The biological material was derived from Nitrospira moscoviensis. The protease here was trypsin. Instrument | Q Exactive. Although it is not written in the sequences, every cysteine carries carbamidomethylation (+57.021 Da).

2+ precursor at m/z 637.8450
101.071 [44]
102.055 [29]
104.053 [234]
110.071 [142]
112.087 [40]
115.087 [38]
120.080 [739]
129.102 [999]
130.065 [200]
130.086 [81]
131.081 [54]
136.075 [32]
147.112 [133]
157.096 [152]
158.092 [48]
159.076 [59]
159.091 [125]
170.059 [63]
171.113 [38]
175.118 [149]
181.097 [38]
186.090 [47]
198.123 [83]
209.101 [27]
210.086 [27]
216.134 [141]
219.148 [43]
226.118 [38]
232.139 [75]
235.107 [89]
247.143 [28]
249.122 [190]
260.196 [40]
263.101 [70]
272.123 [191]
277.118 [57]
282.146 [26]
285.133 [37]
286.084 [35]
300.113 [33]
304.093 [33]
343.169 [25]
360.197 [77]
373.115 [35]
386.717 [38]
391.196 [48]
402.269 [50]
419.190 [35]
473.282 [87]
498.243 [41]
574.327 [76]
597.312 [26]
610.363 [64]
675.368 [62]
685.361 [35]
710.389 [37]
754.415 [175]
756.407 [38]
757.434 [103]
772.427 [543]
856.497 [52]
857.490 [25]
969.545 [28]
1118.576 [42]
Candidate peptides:
1) GVDFVFHAAALK	near certain, 99%
Modified residues: none | Chemical formula: C61H91N15O15 | Explained intensity: 48% | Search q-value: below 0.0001 | Precursor neutral mass: 1273.675 Da | Residues whose order the peaks leave open: G1-V2, H7-A8
Peaks accounted for:
110.071	immonium H
120.080	immonium F
129.102	a2
130.086	y1-NH3
147.112	y1
157.096	b2
209.101	int HA
219.148	int FV-CO
235.107	int DF-CO
247.143	int FV
260.196	y2
263.101	int DF
272.123	b3
285.133	int FH
391.196	a4
402.269	y4
419.190	b4
610.363	y6
757.434	y7
856.497	y8